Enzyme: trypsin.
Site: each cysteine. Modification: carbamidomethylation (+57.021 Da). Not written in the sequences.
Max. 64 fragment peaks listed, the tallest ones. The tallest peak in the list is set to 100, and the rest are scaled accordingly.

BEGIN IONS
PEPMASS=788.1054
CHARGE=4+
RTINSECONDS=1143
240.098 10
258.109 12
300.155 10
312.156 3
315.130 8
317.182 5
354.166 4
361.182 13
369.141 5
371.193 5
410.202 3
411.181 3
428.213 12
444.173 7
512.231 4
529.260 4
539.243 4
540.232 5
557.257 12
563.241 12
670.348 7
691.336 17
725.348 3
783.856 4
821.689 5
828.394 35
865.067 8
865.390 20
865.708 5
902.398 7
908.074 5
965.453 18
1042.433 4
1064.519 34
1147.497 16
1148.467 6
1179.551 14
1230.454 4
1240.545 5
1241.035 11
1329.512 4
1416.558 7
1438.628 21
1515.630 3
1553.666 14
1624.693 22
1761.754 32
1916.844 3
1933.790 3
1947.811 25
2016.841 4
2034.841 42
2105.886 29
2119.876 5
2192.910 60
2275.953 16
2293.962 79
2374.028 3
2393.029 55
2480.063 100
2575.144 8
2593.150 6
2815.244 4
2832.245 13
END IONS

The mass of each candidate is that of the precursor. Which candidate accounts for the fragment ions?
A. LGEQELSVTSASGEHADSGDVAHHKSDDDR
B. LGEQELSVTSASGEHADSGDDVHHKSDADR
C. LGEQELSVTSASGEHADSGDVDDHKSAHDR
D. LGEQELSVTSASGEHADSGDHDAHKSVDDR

Answer: B

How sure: 99%
Peaks accounted for:
m/z 2480.063: y24
m/z 2293.962: y22
m/z 2192.910: y21
m/z 2393.029: y23
m/z 2034.841: y19
m/z 828.394: y7
m/z 1064.519: y9
m/z 1761.754: y16
m/z 2105.886: y20
m/z 1947.811: y18
m/z 1624.693: y15
m/z 1438.628: y13
m/z 965.453: y8
m/z 691.336: y6
m/z 1147.497: y22^2
m/z 2275.953: y22-18
m/z 1179.551: y10
m/z 1553.666: y14
m/z 2832.245: y27-18
m/z 361.182: y3
m/z 557.257: b5
m/z 258.109: EQ internal
m/z 428.213: b4
m/z 563.241: y5
m/z 300.155: b3
m/z 240.098: EQ-18 internal
m/z 2575.144: y25-18
m/z 315.130: GEQ internal
m/z 444.173: GEQE internal
m/z 2593.150: y25
m/z 371.193: QEL internal
m/z 1240.545: y24^2
m/z 908.074: y26^3
m/z 540.232: b5-17
m/z 539.243: b5-18
m/z 2016.841: y19-18
m/z 783.856: precursor-17^4
m/z 529.260: a5
m/z 410.202: b4-18